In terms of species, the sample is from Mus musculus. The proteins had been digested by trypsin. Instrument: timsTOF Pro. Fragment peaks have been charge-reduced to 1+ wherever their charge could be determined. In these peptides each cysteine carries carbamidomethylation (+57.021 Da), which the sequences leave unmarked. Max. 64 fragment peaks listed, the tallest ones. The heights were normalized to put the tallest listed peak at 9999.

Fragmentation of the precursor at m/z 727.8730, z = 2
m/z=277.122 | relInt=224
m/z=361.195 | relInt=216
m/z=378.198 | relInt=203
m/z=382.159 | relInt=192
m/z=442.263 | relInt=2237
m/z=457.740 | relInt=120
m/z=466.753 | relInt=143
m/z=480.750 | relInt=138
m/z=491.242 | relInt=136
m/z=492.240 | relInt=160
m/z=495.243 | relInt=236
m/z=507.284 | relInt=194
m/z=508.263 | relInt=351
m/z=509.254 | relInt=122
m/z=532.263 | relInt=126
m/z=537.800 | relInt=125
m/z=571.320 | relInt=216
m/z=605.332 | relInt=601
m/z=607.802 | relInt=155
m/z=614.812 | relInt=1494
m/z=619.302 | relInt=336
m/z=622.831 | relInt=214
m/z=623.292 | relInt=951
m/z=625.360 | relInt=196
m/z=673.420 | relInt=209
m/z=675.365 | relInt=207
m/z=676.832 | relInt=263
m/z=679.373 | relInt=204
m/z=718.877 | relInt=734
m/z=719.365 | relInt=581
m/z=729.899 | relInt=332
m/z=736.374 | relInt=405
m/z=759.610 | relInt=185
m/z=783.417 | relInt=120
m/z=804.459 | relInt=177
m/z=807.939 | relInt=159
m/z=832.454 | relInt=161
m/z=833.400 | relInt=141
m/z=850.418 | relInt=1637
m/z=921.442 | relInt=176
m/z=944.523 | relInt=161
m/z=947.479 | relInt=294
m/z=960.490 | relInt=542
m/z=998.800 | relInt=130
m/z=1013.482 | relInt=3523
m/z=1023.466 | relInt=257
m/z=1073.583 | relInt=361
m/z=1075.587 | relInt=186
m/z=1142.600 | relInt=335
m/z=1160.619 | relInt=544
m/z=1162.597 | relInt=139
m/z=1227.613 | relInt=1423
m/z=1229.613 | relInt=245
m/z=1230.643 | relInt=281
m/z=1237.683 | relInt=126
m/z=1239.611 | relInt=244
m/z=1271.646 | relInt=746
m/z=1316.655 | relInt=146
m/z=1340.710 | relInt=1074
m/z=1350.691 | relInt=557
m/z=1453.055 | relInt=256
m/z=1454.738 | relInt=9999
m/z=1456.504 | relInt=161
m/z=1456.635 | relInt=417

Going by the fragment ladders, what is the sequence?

The precursor's neutral mass is 1453.731 Da, given m/z 727.8730 and charge 2+.

In the y series, reading runs from the C-terminus and begins at water plus a proton (19.018):
y2 361.195: +342.177 = tentatively R + W, order unknown
y3 508.263: +147.068 = F
y4 623.292: +115.029 = D
y5 736.374: +113.082 = L/I
y6 850.418: +114.044 = N
y7 1013.482: +163.064 = Y
y 1227.613: +214.131 = tentatively L/I + T, order unknown
y 1340.710: +113.097 = L/I
Taking the last y ion from MH+ leaves 114.03 = N

From a start of one proton (1.007), the b ions read from the N-terminal end:
b 442.263: +441.256 = a stretch that the mass alone does not identify
b 605.332: +163.069 = Y
b 719.365: +114.033 = N
b 832.454: +113.089 = L/I
b 947.479: +115.025 = D
Final b -> MH+ less water: 489.25 = a stretch that the mass alone does not identify

That gives NL<214.131>YNLDF<342.177>; these steps do not settle the rest. L = Leu or Ile.

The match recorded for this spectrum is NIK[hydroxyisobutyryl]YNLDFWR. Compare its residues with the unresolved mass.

- K[hydroxyisobutyryl]: calculated 214.132, observed 214.131
- WR: calculated 342.180, observed 342.177
Whole peptide: calculated 1453.735 Da, measured 1453.731.

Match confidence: fairly high
Ions assigned:
* 1454.738 = parent
* 1013.482 = y7
* 442.263 = b3
* 850.418 = y6
* 1227.613 = y8
* 1340.710 = y9
* 623.292 = y4
* 718.877 = parent-18^2+
* 605.332 = b4
* 719.365 = b5
* 736.374 = y5
* 508.263 = y3
* 947.479 = b7
* 361.195 = y2
* 804.459 = a6
* 832.454 = b6
* 492.240 = K[hydroxyisobutyryl]YN internal
* 833.400 = y6-17
* 491.242 = y3-17